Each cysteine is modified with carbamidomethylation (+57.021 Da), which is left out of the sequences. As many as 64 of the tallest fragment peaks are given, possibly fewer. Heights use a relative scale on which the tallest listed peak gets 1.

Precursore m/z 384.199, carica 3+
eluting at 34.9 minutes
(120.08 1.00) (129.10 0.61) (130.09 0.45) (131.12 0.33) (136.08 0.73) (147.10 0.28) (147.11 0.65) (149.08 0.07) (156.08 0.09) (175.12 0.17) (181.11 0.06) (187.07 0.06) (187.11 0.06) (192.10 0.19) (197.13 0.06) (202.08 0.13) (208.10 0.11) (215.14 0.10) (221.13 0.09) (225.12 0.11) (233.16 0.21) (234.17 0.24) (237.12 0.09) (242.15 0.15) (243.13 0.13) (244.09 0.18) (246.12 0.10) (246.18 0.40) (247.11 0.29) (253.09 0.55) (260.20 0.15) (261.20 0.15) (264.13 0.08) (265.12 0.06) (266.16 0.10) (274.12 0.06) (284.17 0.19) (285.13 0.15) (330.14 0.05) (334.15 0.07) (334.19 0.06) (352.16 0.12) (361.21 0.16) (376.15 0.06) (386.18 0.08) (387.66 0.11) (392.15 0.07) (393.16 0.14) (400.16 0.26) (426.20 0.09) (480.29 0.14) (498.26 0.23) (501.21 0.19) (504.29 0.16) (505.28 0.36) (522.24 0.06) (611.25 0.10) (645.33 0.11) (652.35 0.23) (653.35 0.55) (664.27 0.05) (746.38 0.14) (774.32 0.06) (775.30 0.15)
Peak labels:
imm(F)	120.08
y1-18	129.10
y1-17	130.09
imm(Y)	136.08
y1	147.11
y3(2+)	181.11
b2-17	225.12
b2	242.15
y2	246.18
internal HDV	352.16
y3	361.21
internal TFH	386.18
internal FHD	400.16
y4	498.26
internal TFHD	501.21
y5	645.33
y6	746.38
Peptide: LQYTFHDVK
P(correct): 99%
Elemental formula: C54H79N13O15
Organism: Mus musculus
Residues the ladder does not order: L1-Q2

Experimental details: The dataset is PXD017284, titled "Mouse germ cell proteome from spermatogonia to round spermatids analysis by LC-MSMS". Sample source (organism): Mus musculus. Conditions of this sample: material: male germ cells; fraction: fraction 3. Cleavage enzyme: trypsin. The instrument was Q Exactive HF, and the fragmentation method was HCD.